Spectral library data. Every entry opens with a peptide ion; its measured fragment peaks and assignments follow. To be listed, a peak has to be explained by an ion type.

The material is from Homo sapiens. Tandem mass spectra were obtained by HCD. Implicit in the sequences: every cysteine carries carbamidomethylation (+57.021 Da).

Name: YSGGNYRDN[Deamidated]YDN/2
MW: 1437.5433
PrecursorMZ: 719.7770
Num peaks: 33
133.061 29 y1
136.075 100 imm. Y
223.107 40 a2
230.076 6 y2-H2O
231.061 10 y2-NH3
233.091 6 b2-H2O
248.088 12 y2
251.102 22 b2
279.096 5 N[Deamidated]Y internal
290.113 3 b3-H2O
316.121 2 SGGN internal
394.127 2 y3-NH3
462.164 2 b5-NH3
629.733 2 y11-NH3(2+)
779.292 2 y6-H2O
780.269 2 y6-NH3
797.301 6 y6
798.345 3 b7
913.372 5 b8
942.351 3 y7-H2O
960.372 9 y7
1011.374 3 b9-NH3
1028.407 13 b9
1056.401 13 y8-H2O
1074.395 5 y8
1131.415 7 y9
1171.422 13 y10-NH3
1188.448 26 y10
1191.446 5 b10
1258.453 10 y11-NH3
1275.478 19 y11
1289.477 2 b11-NH3
1306.486 10 b11
Posterior probability: 0.99

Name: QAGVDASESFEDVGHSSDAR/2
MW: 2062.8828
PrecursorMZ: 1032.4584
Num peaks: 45
172.110 5 a2
175.120 6 y1
183.077 1 b2-NH3
200.105 9 b2
239.114 1 b3-H2O
246.157 41 y2
257.127 8 b3
272.125 7 GVD internal
328.199 2 a4
338.185 4 b4-H2O
339.167 9 b4-NH3
356.196 2 b4
361.184 2 y3
448.217 6 y4
453.213 11 b5-H2O
454.197 16 b5-NH3
471.225 4 b5
525.234 13 b6-NH3
535.253 14 y5
542.264 2 b6
612.266 5 b7-NH3
653.790 2 y12(2+)
672.311 10 y6
718.308 2 y13(2+)
729.331 32 y7
758.333 1 b8
797.349 8 y15(2+)
828.401 26 y8
854.859 5 y16(2+)
923.896 1 y18-H2O(2+)
924.401 2 y18-NH3(2+)
932.906 13 y18(2+)
943.427 12 y9
968.420 6 y19(2+)
1023.452 34 parent-H2O(2+)
1023.948 100 parent-NH3(2+)
1072.469 13 y10
1219.526 12 y11
1306.569 17 y12
1318.551 1 b13-NH3
1435.614 10 y13
1522.645 15 y14
1593.683 10 y15
1708.708 10 y16
1801.729 5 b18-NH3
Posterior probability: 0.99